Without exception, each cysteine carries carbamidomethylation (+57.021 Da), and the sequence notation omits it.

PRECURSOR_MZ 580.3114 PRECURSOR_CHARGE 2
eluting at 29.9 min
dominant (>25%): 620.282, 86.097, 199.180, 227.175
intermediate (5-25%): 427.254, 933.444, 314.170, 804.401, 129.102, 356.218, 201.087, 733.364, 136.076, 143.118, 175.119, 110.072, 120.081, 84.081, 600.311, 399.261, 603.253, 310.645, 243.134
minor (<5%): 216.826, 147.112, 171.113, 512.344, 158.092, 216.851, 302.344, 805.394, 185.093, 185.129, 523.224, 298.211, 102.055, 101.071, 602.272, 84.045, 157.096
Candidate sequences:
- LLEAIPTSCR (confidence 0.99)
Intensity explained: 81%; Cleavages seen: 6 of 9; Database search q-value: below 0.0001; Measured neutral mass: 1158.608 Da; Order not shown by the fragments: T7-C9
Peak annotations:
mz,ion
84.045,imm E-H2O
86.097,imm L/I
102.055,imm E
158.092,y_1-NH3
175.119,y_1
185.129,int(AI)
199.180,a_2
201.087,int(EA)
227.175,b_2
243.134,int(LE)
310.645,y_5²⁺
314.170,int(LEA)
356.218,b_3
399.261,a_4
427.254,b_4
523.224,y_4
602.272,y_5-H2O
603.253,y_5-NH3
620.282,y_5
733.364,y_6
804.401,y_7
933.444,y_8

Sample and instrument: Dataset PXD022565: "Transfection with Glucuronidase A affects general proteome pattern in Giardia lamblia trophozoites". Sampled organism(s): Giardia duodenalis assemblage B. Sample details: strain: WBC6; material: trophozoites; genotype: wild type (untransfected); medium: modified TYI-S-33. Protein digestion was performed with trypsin. Fragmentation: HCD; instrument: Q Exactive HF.